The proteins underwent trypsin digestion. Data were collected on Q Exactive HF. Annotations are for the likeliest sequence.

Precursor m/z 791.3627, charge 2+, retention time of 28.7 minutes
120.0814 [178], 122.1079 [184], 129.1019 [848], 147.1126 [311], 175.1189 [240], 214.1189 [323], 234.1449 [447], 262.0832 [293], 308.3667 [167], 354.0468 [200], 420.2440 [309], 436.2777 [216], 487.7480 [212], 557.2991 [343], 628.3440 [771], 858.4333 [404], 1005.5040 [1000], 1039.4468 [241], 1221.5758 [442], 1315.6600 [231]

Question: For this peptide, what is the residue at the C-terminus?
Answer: Lysine, K.

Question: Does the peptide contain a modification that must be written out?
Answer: Yes. Modification(s): oxidation on M3.

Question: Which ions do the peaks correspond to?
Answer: 147.1126 y1 +K | 234.1449 y2 +S | 420.2440 y4 +SV | 557.2991 y5 +H | 628.3440 y6 +A | 858.4333 y8 +TE | 1005.5040 y9 +F | 1221.5758 y11 +SE | 214.1189 b2 +VN | 129.1019 y1-H2O | 120.0814 immonium F

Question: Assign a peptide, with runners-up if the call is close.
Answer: VNM[+15.9949]SEFTEAHSVSK
Match probability: 99%

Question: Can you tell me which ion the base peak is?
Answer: Peak m/z 1005.5040 -> y9: the last 9 residues (FTEAHSVSK), charge 1+.

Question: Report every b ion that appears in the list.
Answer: b2.

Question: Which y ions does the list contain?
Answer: y1, y2, y4, y5, y6, y8, y9 and y11.

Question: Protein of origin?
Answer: Heat shock protein 101 (PF3D7_1116800, Q8IIJ8), residues 665 to 678.